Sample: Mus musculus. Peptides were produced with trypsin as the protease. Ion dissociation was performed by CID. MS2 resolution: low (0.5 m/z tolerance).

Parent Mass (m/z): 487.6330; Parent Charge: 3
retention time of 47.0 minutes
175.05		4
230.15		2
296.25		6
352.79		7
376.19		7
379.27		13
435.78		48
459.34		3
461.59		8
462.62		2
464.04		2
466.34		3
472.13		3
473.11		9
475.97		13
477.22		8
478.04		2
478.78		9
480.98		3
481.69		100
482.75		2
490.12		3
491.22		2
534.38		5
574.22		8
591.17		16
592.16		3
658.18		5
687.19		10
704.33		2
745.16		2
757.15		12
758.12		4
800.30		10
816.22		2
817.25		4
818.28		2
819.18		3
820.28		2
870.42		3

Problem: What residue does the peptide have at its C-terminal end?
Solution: The residue is lysine (K).

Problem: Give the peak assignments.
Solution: y1 = 376.19, y2 = 490.12, y3 = 591.17, y4 = 704.33, y7^2+ = 466.34, b5 = 658.18, b6 = 757.15, b6^2+ = 379.27, b7 = 870.42, b7^2+ = 435.78, y2-18 = 472.13, y2-17 = 473.11, y3-17 = 574.22, y4-17 = 687.19, b8-18^2+ = 477.22, p-18^3+ = 481.69, y3 M+1 = 592.16, b6 M+1 = 758.12

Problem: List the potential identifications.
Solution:
- (+229.16)-NSVAGVLTNK(+229.16) | 99%

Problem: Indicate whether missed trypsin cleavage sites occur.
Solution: Zero missed sites.

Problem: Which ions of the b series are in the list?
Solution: b5, b6 and b7.